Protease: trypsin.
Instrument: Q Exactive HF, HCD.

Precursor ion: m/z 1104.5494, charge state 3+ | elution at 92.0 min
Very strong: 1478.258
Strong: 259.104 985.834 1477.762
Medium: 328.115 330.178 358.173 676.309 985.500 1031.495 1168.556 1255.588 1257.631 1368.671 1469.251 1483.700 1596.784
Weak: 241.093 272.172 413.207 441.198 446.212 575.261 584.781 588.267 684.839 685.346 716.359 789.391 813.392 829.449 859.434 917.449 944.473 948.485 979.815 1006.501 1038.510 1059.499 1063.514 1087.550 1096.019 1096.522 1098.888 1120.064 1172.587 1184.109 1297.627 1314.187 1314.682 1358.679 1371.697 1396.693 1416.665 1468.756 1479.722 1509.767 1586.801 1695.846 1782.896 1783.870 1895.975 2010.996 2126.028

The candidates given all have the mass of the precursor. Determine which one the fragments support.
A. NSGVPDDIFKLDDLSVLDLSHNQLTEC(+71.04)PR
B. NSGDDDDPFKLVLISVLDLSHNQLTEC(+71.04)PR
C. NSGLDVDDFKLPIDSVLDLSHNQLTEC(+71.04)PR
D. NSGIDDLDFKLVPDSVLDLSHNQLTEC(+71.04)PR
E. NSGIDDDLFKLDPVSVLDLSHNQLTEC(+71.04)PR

Best fit: A
Tally of matched b and y ions: 28 for A, 20 for B, 18 for C, 17 for D and 17 for E.

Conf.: firm
Peaks accounted for:
- y2 +PR, 272.172
- y4 +EC(+71.04), 575.261
- y5 +T, 676.309
- y6 +L, 789.391
- y7 +Q, 917.449
- y8 +N, 1031.495
- y9 +H, 1168.556
- y9++, 584.781
- y10 +S, 1255.588
- y11 +L, 1368.671
- y11++, 684.839
- y12 +D, 1483.700
- y13 +L, 1596.784
- y14 +V, 1695.846
- y15 +S, 1782.896
- y16 +L, 1895.975
- y16++, 948.485
- y17 +D, 2010.996
- y18 +D, 2126.028
- y18++, 1063.514
- y19++ +L, 1120.064
- y20++ +K, 1184.109
- y21++ +F, 1257.631
- y22++ +I, 1314.187
- y23++ +D, 1371.697
- b3 +NSG, 259.104
- b4 +V, 358.173
- b13, 1416.665
- b3-H2O, 241.093
- a4, 330.178
- int. PDD, 328.115
- int. PDDI, 441.198
- int. PDDIF, 588.267
- int. PDDIFK, 716.359
- y11++ 13C, 685.346
- y22++ 13C, 1314.682